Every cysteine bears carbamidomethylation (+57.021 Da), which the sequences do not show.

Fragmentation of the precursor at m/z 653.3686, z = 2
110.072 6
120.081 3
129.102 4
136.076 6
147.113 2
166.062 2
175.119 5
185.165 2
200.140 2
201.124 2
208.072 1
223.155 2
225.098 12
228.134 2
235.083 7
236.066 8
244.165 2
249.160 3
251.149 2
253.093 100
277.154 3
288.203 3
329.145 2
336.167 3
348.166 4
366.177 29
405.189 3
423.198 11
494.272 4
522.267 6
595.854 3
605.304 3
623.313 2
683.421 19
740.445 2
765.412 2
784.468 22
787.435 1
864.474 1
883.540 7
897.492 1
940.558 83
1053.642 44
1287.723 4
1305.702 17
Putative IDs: {"DHIGVTPLANLR": 0.99}
Modified residues: none; Monoisotopic mass: 1304.7201 Da; Precursor mass error: +2.0 ppm; Intensity explained: 84%; Source protein: GB1/RHD3-type G domain-containing protein (SEY1, A0A8S8ZF01); Protein positions: 194-205; Organism: Sordaria macrospora; Neutral mass: 1304.723 Da
What each peak is:
110.072,Imm-H
175.119,y_1
200.140,int NL-CO
201.124,int VT
223.155,int HI-CO
225.098,a_2
228.134,int NL
235.083,b_2-H2O
251.149,int HI
253.093,b_2
288.203,y_2
348.166,b_3-H2O
366.177,b_3
405.189,b_4-H2O
423.198,b_4
494.272,a_5
522.267,b_5
595.854,y_11++
605.304,b_6-H2O
623.313,b_6
683.421,y_6
784.468,y_7
883.540,y_8
940.558,y_9
1053.642,y_10

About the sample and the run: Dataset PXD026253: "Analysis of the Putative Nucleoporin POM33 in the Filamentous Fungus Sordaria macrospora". The sample was sourced from Sordaria macrospora. Digestion enzyme: trypsin. Instrument for these spectra: Q Exactive HF. Fragments with a clear isotope pattern were recalculated as singly charged ions.